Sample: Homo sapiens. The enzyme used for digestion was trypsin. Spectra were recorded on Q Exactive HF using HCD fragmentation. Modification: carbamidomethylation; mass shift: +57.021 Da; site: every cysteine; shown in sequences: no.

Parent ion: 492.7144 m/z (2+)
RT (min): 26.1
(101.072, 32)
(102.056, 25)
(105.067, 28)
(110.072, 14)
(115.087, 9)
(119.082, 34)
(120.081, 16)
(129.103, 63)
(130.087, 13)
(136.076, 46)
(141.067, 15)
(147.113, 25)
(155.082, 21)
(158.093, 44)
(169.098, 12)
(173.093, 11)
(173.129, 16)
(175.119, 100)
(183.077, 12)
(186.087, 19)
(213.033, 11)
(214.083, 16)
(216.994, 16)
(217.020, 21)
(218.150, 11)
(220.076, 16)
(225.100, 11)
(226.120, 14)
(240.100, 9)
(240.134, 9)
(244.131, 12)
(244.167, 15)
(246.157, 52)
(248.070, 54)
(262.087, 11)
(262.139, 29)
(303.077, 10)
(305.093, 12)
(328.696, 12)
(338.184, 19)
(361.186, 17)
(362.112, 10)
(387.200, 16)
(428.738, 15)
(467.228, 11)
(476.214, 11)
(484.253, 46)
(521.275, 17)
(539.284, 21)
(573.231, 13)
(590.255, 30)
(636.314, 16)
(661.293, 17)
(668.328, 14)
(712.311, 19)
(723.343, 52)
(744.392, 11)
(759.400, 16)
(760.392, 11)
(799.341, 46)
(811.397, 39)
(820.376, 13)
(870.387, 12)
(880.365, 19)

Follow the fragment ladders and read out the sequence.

The precursor is at m/z 492.7144, its charge is 2+, and its neutral mass is 983.414 Da.

y ladder (C-terminus first), start = water + proton (19.018):
y1 175.119: +156.101 = R
y2 338.184: +163.065 = Y
y3 467.228: +129.044 = E
y5 712.311: +245.083 = perhaps M + N (order unknown)
y6 799.341: +87.030 = S
y7 870.387: +71.046 = A
Last y ion to whole peptide (MH+): 114.03 = N

So far the sequence reads NAS<245.083>EYR, with masses in place of the unread parts.

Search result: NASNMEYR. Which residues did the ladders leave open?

- NM: calculated 245.083, observed 245.083
Total: 983.413 Da calculated, 983.414 Da from the precursor.

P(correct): 0.99
Peak annotations: 102.056 imm. E | 136.076 imm. Y | 158.093 a_2 | 175.119 y_1 | 186.087 b_2 | 338.184 y_2 | 467.228 y_3 | 712.311 y_5 | 799.341 y_6 | 870.387 y_7